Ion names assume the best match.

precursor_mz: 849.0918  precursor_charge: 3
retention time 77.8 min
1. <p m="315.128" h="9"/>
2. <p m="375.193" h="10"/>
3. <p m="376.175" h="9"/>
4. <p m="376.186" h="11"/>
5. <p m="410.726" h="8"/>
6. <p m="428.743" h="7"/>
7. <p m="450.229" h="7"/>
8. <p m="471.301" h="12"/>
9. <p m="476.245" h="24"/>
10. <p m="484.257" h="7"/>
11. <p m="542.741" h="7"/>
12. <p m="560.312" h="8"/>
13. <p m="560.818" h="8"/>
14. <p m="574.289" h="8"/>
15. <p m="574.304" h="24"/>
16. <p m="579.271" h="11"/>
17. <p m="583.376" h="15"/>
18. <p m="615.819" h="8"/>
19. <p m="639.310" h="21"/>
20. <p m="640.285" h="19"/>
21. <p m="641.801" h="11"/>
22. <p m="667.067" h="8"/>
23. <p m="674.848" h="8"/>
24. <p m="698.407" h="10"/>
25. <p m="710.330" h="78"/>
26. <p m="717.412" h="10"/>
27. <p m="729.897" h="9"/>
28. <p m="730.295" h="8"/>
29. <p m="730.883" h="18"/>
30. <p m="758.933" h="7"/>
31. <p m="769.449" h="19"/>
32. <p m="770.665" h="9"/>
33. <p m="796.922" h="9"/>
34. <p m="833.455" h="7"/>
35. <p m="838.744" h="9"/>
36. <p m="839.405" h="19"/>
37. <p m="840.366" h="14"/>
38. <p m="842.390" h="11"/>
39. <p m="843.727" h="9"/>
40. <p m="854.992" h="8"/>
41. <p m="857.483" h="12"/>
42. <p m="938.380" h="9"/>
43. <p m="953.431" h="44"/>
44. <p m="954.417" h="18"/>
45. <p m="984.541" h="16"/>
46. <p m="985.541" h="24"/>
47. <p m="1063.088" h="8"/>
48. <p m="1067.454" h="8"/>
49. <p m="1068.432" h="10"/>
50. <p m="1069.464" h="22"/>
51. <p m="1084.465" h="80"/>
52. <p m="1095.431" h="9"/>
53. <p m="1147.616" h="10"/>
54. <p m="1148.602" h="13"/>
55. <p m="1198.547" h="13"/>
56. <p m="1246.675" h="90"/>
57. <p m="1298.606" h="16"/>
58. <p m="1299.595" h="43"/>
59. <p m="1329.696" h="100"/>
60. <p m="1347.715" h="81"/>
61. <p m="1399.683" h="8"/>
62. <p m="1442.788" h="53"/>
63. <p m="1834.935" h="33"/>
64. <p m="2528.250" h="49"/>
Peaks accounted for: 315.128 internal NEA, 375.193 y4, 428.743 b8 2+, 476.245 y5, 484.257 b9-NH3 2+, 542.741 y10 2+, 574.304 b10 2+, 583.376 b5, 639.310 y6, 698.407 b6, 769.449 b7, 839.405 y8, 953.431 y9, 984.541 b9, 985.541 b9 iso1, 1067.454 y10-NH3, 1084.465 y10, 1147.616 b10, 1246.675 b11, 1298.606 y12, 1329.696 b12-H2O, 1347.715 b12, 1442.788 b13-H2O, 1834.935 b16
Hits:
1. KIDLLDASQYVTIMNEAYTNGGK picked at isotope +1 (prob. 0.85)
Chemical formula: C111H178N28O38S
Matched intensity: 57%
Bond coverage: 15 of 22
From protein: TonB-linked outer membrane protein, SusC/RagA family (SAMN05444388_101374, A0A1M5GE35)
Location: 251-273
Taxon: Flavobacterium johnsoniae
Observed mass: 2544.254 Da (M+1 peak)

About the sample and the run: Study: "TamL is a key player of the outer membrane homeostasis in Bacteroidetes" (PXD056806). This sample is of Flavobacterium johnsoniae origin. The sample: medium: CYE medium. Digestion enzyme: trypsin. Instrument: timsTOF Pro.